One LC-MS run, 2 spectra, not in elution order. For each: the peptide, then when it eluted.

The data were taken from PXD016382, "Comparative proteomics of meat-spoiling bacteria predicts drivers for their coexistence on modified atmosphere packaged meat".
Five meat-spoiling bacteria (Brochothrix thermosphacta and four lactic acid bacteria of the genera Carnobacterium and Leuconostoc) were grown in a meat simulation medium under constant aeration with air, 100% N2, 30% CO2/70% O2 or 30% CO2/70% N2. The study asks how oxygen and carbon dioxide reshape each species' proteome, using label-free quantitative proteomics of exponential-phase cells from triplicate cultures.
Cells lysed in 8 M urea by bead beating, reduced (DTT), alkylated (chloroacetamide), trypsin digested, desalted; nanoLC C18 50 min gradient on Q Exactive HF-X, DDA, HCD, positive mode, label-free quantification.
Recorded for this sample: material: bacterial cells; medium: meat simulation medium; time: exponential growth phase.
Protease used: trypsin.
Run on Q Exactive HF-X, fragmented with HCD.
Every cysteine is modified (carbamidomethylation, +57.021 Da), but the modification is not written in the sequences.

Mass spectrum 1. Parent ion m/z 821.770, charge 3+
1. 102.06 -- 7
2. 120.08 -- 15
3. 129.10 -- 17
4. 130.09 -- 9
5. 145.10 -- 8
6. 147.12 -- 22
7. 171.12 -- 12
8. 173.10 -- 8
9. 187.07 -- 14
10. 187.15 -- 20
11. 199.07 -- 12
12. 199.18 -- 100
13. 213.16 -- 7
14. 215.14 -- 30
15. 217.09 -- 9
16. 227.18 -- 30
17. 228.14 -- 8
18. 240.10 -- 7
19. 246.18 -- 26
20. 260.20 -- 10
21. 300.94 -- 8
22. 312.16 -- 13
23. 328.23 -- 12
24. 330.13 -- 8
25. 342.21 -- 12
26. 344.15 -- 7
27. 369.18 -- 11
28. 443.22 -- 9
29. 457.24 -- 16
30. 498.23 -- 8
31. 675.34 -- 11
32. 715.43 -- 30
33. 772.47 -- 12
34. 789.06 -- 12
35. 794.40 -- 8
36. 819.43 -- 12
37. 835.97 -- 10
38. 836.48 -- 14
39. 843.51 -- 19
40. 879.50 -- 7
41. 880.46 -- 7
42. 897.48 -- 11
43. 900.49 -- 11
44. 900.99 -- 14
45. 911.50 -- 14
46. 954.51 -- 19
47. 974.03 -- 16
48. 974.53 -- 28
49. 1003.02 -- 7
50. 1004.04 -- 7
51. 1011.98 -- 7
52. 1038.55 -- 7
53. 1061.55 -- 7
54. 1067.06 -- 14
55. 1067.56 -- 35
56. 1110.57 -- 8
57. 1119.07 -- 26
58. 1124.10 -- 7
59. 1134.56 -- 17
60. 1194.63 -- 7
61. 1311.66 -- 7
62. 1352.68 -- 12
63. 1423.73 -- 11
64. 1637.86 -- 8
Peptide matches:
* LIDDVNGVTLASASNIEKDFDVK (firm)
Peak assignments: imm(E) (102.06); imm(F) (120.08); y1-H2O (129.10); y1-NH3 (130.09); y1 (147.12); a2 (199.18); b2 (227.18); y2 (246.18); y5++ (312.16); int DDV (330.13); b3 (342.21); int IDD (344.15); int IDDV (443.22); b4 (457.24); y15++ (819.43); y7 (880.46); y17++ (897.48); y18++ (954.51); y19++ (1004.04); y20++ (1061.55); y21++ (1119.07); y12 (1352.68); y13 (1423.73); y15 (1637.86)
Eluted at 57.8 min

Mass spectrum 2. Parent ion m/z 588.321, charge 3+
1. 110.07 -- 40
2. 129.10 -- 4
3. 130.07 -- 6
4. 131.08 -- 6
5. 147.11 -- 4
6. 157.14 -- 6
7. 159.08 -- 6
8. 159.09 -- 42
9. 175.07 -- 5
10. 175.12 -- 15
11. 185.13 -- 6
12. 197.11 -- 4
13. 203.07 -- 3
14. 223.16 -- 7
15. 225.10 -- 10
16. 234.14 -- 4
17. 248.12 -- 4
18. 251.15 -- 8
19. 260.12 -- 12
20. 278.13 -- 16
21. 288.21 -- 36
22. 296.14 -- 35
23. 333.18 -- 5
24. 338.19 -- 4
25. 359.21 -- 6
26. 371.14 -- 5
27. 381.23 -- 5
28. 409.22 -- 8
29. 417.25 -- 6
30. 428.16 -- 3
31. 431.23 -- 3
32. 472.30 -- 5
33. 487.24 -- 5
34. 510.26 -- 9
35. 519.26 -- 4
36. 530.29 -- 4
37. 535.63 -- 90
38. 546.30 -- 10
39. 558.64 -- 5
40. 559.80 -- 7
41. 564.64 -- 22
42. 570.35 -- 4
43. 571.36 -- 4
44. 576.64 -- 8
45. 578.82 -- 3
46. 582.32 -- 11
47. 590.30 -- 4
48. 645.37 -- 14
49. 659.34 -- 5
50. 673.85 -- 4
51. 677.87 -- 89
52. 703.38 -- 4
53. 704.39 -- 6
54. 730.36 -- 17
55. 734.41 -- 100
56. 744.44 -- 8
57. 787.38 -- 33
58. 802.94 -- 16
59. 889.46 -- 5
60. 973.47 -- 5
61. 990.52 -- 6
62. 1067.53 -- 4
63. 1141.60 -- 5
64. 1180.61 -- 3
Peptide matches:
* ASHLGRPNGEVVEELR (firm)
Peak assignments: imm(H) (110.07); a2 (131.08); b2 (159.08); y1 (175.12); int SH-CO (197.11); int HL-CO (223.16); int SH (225.10); int HL (251.15); b3-H2O (278.13); y2 (288.21); b3 (296.14); int SHL (338.19); a4 (381.23); b4 (409.22); y3 (417.25); b10++ (510.26); y14+++ (535.63); y4 (546.30); b11++ (559.80); y15+++ (564.64); precursor-H2O+++ (582.32); y5 (645.37); b13++ (673.85); y12++ (677.87); y13++ (734.41); y6 (744.44); y14++ (802.94); y10 (1141.60)
Eluted at 44.8 min